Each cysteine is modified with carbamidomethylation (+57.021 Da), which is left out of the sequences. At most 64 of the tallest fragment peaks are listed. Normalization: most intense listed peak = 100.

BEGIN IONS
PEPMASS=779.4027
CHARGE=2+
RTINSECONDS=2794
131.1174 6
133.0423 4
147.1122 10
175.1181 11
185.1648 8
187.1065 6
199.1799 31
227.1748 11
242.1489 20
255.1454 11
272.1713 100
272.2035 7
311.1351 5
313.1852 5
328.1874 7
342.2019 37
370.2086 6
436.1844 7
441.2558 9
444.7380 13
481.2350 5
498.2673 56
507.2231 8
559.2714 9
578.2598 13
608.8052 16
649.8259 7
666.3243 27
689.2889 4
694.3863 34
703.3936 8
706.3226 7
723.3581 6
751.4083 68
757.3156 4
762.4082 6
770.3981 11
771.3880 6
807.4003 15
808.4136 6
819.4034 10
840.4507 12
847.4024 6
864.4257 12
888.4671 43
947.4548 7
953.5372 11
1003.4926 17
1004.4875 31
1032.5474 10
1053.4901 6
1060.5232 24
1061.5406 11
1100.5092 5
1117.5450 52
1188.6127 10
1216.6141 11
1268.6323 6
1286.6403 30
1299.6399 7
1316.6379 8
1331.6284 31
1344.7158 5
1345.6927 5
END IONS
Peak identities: 1117.5450 (y10) | 1004.4875 (y9) | 242.1489 (b2) | 578.2598 (y5) | 770.3981 (parent-H2O++) | 1188.6127 (y11) | 147.1122 (y1) | 819.4034 (y7) | 1316.6379 (y12) | 507.2231 (y4) | 1299.6399 (y12-NH3) | 436.1844 (y3) | 649.8259 (y12-H2O++) | 706.3226 (y6) | 947.4548 (y8) | 370.2086 (b3) | 313.1852 (internal-QAL) | 133.0423 (imm. C(cam)) | 689.2889 (y6-NH3)
Top candidate: LQQALGQLQAACEK
Estimated confidence: almost certain, 99%
Mods: only the fixed ones; Calculated monoisotopic mass: 1556.7981 Da; Bonds covered: 11 of 13; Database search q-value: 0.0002; From protein: Angiomotin-like protein 2 (AMOTL2, Q9Y2J4); Residues: 489-502; Protein's organism: Homo sapiens; Observed mass: 1556.791 Da; Stretches of unproven order: L1-Q2, C12-E13

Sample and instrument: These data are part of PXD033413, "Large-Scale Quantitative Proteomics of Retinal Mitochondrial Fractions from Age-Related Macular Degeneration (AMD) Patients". The specimen is from Homo sapiens. The sample: material: retinal pigment epithelium, organelle-enriched fraction; clinical group: no AMD (Minnesota Grading System stage 1). Proteolysis was carried out with trypsin. The spectra were recorded on Orbitrap Fusion Lumos.